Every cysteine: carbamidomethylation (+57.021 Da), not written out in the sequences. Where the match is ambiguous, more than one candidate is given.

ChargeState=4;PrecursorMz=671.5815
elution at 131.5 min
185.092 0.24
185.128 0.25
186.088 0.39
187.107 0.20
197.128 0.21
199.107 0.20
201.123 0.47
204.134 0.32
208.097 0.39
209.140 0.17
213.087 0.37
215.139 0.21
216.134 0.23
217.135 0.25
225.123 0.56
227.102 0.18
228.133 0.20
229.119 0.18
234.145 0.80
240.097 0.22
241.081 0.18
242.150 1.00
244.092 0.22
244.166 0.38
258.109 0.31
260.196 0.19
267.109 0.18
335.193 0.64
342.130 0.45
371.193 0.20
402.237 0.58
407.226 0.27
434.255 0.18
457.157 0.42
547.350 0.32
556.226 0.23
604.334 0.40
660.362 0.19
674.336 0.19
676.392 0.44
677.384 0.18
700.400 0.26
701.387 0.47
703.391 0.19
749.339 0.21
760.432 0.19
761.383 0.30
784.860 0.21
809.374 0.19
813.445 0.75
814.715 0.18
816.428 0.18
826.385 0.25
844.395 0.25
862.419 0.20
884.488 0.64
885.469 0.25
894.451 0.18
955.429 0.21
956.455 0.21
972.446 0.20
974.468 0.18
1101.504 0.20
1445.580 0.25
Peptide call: LQEANMRLEQENDDLAHELVTSK
P(correct): 90%
Modifications: none
Monoisotopic mass: 2682.2919 Da
Error: +1.9 ppm
Explained intensity: 33%
Protein: Rab GTPase-activating protein 1 (RABGAP1, Q9Y3P9)
Species: Homo sapiens
Stretches of unproven order: L1-Q2, A4-L15, S22-K23
Matched peaks:
ion	m/z
y2	234.145
y3	335.193
y4	434.255
y5	547.350
y6	676.392
y7	813.445
y7(2+)	407.226
y8	884.488
y21(3+)	814.715
b2	242.150
b3	371.193
y2-H2O	216.134
b2-NH3	225.123
b7-NH3	826.385

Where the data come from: This one is from Homo sapiens. Conditions of this sample: material: cell line; strain: OVKATE. Proteolytic enzyme: trypsin. Method used for fragmentation: HCD.